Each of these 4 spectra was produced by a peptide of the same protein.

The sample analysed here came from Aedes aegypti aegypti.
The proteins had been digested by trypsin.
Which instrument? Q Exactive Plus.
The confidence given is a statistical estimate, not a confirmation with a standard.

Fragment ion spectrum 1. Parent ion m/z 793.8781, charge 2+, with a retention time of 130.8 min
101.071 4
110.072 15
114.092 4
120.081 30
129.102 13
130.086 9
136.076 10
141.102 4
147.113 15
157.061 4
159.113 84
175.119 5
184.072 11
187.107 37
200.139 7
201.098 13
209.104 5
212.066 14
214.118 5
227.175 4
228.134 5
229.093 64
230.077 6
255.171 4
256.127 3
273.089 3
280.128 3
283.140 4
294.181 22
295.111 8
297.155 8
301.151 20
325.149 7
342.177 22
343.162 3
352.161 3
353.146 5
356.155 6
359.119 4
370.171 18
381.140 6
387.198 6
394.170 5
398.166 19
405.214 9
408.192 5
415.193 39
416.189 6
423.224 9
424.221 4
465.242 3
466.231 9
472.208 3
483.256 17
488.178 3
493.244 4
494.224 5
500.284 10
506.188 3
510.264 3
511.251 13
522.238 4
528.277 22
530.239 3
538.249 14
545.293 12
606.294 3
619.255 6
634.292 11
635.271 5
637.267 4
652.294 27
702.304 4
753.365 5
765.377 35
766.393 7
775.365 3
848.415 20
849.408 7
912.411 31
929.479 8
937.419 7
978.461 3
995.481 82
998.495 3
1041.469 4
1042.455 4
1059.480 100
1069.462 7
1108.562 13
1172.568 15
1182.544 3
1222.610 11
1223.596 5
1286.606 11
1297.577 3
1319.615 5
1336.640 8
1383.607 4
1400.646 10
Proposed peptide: SVNNIFM[+15.9949]LNDEFK
Posterior probability: 0.99
Other possibilities: none in contention
Assignments:
- imm. F, 120.081
- y1-H2O, 129.102
- y1-NH3, 130.086
- y1, 147.113
- a2, 159.113
- b2, 187.107
- int(NI-CO), 200.139
- int(NN-CO), 201.098
- int(VN), 214.118
- int(NI), 228.134
- int(NN), 229.093
- int(ND), 230.077
- b3-H2O, 283.140
- y2, 294.181
- int(FM[+15.9949]), 295.111
- b3, 301.151
- int(NNI), 342.177
- int(LND), 343.162
- int(NDE), 359.119
- a4, 387.198
- b4-NH3, 398.166
- y3-H2O, 405.214
- int(IFM[+15.9949]), 408.192
- b4, 415.193
- y3, 423.224
- a5, 500.284
- int(NDEF), 506.188
- b5-H2O, 510.264
- b5-NH3, 511.251
- int(NIFM[+15.9949]), 522.238
- b5, 528.277
- y8^2, 530.239
- y4, 538.249
- y5-NH3, 635.271
- y5, 652.294
- y6, 765.377
- y7-CH4SO, 848.415
- y7, 912.411
- y8-CH4SO, 995.481
- y8-H2O, 1041.469
- y8-NH3, 1042.455
- y8, 1059.480
- y9-CH4SO, 1108.562
- y9, 1172.568
- y10-CH4SO, 1222.610
- y10, 1286.606
- y11, 1400.646

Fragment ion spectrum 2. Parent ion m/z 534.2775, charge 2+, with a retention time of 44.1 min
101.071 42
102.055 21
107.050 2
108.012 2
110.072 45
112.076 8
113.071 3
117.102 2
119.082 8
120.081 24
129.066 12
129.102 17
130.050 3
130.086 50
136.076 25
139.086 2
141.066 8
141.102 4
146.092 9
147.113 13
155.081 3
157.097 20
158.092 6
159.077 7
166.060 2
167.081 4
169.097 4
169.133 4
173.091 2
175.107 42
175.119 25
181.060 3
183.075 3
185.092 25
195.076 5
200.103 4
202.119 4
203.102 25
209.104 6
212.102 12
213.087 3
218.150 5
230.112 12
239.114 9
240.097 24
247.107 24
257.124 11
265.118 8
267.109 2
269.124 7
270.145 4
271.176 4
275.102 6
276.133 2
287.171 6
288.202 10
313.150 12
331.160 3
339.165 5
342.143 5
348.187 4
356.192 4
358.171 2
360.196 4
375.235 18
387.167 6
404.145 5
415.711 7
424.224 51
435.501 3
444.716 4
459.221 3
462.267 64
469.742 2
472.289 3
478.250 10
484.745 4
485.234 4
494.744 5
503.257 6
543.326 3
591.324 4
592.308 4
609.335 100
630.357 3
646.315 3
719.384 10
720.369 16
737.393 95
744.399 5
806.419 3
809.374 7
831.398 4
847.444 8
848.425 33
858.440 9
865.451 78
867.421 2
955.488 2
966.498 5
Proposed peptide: TTQQFSSLR
Posterior probability: 0.99
Other possibilities: none in contention
Assignments:
- imm. Q, 101.071
- imm. F, 120.081
- y1-NH3, 158.092
- a2, 175.107
- y1, 175.119
- b2-H2O, 185.092
- int(TQ-CO), 202.119
- b2, 203.102
- int(TQ-H2O), 212.102
- int(TQ), 230.112
- int(QQ), 257.124
- y2-NH3, 271.176
- int(QF), 276.133
- y2, 288.202
- b3-H2O, 313.150
- b3, 331.160
- int(TQQ), 358.171
- y6-H2O^2, 360.196
- y3, 375.235
- y7-H2O^2, 424.224
- b4, 459.221
- y4, 462.267
- y5-H2O, 591.324
- y5-NH3, 592.308
- y5, 609.335
- y6-H2O, 719.384
- y6-NH3, 720.369
- y6, 737.393
- y7-H2O, 847.444
- y7-NH3, 848.425
- y7, 865.451
- y8, 966.498

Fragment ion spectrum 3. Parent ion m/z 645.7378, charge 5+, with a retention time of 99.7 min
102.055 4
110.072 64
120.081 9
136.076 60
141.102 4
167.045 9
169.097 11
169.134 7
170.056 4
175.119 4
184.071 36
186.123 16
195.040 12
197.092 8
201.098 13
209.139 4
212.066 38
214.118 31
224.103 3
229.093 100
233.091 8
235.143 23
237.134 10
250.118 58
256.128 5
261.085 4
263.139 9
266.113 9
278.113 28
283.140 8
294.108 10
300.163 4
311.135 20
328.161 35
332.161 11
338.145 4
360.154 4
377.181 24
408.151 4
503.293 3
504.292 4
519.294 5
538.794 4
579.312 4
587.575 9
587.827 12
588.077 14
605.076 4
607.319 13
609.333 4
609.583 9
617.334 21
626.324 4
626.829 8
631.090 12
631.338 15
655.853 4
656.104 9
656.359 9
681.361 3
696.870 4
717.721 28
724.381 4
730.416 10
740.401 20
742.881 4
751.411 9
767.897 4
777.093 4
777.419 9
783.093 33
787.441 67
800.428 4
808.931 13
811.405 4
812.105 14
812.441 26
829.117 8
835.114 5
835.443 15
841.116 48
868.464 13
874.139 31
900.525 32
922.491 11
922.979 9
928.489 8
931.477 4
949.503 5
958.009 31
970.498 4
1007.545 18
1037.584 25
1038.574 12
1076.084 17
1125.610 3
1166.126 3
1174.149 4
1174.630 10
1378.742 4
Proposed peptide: NNVNYVSSPVHVANLHTQNVHIGLNTINR
Posterior probability: 0.99
Other possibilities: none in contention
Assignments:
- imm. H, 110.072
- imm. Y, 136.076
- y1, 175.119
- int(NV-CO), 186.123
- a2, 201.098
- int(VH-CO), 209.139
- b2-NH3, 212.066
- int(NV), 214.118
- b2, 229.093
- int(YV-CO), 235.143
- int(VH), 237.134
- int(NY-CO), 250.118
- int(YV), 263.139
- int(NY), 278.113
- a3, 300.163
- b3-NH3, 311.135
- b3, 328.161
- int(VNY), 377.181
- y4, 503.293
- int(PVHVA), 504.292
- y9^2, 519.294
- y5, 617.334
- y12-NH3^2, 681.361
- y19^3, 717.721
- y6, 730.416
- y13^2, 740.401
- y21^3, 783.093
- y7, 787.441
- y14-NH3^2, 800.428
- y14^2, 808.931
- y22^3, 812.105
- y22^3 13C, 812.441
- y23^3, 841.116
- y24^3, 874.139
- y8, 900.525
- y16^2, 922.491
- y25^3, 928.489
- y17-NH3^2, 949.503
- y17^2, 958.009
- y18^2, 1007.545
- y9, 1037.584
- y19^2, 1076.084
- y20^2, 1125.610
- y21^2, 1174.149
- y12, 1378.742

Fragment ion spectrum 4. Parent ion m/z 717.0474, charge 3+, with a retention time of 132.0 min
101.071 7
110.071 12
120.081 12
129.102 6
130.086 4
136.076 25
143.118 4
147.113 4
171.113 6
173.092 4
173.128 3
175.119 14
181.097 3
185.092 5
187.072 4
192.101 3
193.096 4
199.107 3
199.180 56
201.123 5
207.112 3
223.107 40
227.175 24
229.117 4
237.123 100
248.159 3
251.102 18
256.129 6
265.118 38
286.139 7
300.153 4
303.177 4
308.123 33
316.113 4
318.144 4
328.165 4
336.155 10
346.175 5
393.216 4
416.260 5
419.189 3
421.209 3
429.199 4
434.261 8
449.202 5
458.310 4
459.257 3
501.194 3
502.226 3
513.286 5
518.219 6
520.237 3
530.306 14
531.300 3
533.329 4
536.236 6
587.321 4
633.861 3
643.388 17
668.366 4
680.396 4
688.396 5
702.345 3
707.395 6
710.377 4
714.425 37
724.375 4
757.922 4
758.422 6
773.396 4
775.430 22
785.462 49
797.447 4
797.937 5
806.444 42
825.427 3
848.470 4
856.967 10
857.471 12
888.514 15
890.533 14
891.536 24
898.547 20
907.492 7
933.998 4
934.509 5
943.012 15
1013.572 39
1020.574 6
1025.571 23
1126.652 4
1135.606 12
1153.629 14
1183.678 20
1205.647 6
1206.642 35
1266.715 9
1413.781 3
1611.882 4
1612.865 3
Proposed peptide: TYATTPTFLQHISTEAVLR
Posterior probability: 0.99
Other possibilities: none in contention
Assignments:
- imm. Q, 101.071
- imm. H, 110.071
- imm. F, 120.081
- imm. Y, 136.076
- int(AV-CO), 143.118
- int(AV), 171.113
- int(AT), 173.092
- int(IS-CO), 173.128
- y1, 175.119
- int(TP-H2O), 181.097
- int(TP), 199.107
- int(IS), 201.123
- a2, 237.123
- b2, 265.118
- int(TTP), 300.153
- b3-H2O, 318.144
- int(PTF-H2O), 328.165
- b3, 336.155
- int(PTF), 346.175
- b4-H2O, 419.189
- y4, 458.310
- int(PTFL), 459.257
- y9^2, 513.286
- b5-H2O, 520.237
- int(PTFLQ), 587.321
- y11^2, 633.861
- y6, 688.396
- y12^2, 707.395
- int(PTFLQH), 724.375
- y13^2, 757.922
- y13^2 13C, 758.422
- y7, 775.430
- y14-H2O^2, 797.447
- y14-NH3^2, 797.937
- y14^2, 806.444
- y15^2, 856.967
- y15^2 13C, 857.471
- y8, 888.514
- y16^2, 907.492
- y17-H2O^2, 933.998
- y17^2, 943.012
- y9, 1025.571
- y10, 1153.629
- y11, 1266.715
- y12, 1413.781
- y14, 1611.882
Probable second peptide in the scan: LIADEPLFVSVTK [z=2] - y1 147.113, b2 227.175, y2 248.159, y4 434.261, y5 533.329, y6 680.396, y8 890.533

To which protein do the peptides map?
Uncharacterized protein (110678777, A0A6I8U4P4).